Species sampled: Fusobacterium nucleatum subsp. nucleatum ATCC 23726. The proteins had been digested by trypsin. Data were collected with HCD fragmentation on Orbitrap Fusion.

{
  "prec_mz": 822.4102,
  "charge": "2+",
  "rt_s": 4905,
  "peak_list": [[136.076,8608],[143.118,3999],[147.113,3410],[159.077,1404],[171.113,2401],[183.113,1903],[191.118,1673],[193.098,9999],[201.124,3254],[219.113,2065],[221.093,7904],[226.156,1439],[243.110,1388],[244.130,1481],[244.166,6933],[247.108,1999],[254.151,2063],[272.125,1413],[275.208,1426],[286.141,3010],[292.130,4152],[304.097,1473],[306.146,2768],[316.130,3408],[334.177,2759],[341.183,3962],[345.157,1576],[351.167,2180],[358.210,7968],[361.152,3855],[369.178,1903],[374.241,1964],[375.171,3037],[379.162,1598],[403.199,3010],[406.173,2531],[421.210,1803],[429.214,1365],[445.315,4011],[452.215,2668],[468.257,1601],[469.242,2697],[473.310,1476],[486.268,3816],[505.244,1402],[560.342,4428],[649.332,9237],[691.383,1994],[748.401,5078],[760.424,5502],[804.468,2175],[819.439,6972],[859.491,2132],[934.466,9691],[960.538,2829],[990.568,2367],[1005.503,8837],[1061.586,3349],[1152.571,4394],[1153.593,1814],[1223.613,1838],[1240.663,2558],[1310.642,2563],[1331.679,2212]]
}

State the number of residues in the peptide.
15 amino acid residues.

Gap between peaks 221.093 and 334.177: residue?
It works out to 113.084, which fits leucine or isoleucine (L/I) (residue mass 113.084).

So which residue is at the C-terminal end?
Lysine [K].

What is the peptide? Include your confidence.
1. GYISAFAN[Deamidated]AVYQNPK	firm

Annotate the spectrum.
immonium Y 136.076; AV-CO internal 143.118; y1 147.113; SA internal 159.077; AV internal 171.113; IS-H2O internal 183.113; AF-CO internal 191.118; a2 193.098; IS internal 201.124; AF internal 219.113; b2 221.093; y2-H2O 226.156; QN internal 243.110; y2 244.166; N[Deamidated]AV internal 286.141; YQ internal 292.130; SAF internal 306.146; b3 334.177; y3-NH3 341.183; y3 358.210; b4-H2O 403.199; YQN internal 406.173; b4 421.210; y4-H2O 468.257; y4-NH3 469.242; y4 486.268; VYQN internal 505.244; y5 649.332; y6 748.401; y7 819.439; y8 934.466; y9 1005.503; y10 1152.571; y11 1223.613; y12 1310.642

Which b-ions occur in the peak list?
b2, b3 and b4.